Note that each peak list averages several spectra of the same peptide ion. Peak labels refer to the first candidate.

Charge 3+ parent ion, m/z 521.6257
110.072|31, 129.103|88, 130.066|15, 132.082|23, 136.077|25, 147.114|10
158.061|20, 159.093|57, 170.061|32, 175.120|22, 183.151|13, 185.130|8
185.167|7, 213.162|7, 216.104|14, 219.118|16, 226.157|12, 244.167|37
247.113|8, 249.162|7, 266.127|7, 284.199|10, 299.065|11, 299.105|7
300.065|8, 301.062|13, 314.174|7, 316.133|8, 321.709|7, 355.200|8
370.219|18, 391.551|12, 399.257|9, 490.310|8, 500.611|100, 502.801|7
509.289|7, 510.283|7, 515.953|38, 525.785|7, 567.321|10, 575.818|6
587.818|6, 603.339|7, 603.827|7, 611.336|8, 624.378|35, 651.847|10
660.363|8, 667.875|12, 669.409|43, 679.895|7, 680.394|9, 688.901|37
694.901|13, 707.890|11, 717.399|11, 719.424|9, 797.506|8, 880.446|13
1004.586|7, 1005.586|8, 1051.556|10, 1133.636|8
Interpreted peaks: 147.114 y1; 244.167 y2; 509.289 y4; 719.424 y6; 624.378 y10^2; 688.901 y11^2; 316.133 b2; 660.363 b10^2; 129.103 y1-H2O; 226.157 y2-H2O; 355.200 y3-NH3; 679.895 y11-H2O^2; 680.394 y11-NH3^2; 587.818 b9-NH3^2; 651.847 b10-NH3^2; 515.953 precursor-NH3^3; 110.072 immonium H; 159.093 immonium W
Sequences that fit:
- WEMLRKPLHQPK: confident
Modifications: none
Molecular formula: C72H115N21O16S
Explained intensity: 39%
Backbone bonds with an ion: 6 of 11
Order not fixed by the main ion series: M3-K6, P7-L8, H9-Q10

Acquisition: This sample is of Escherichia coli origin. The peptide ions were fragmented by HCD.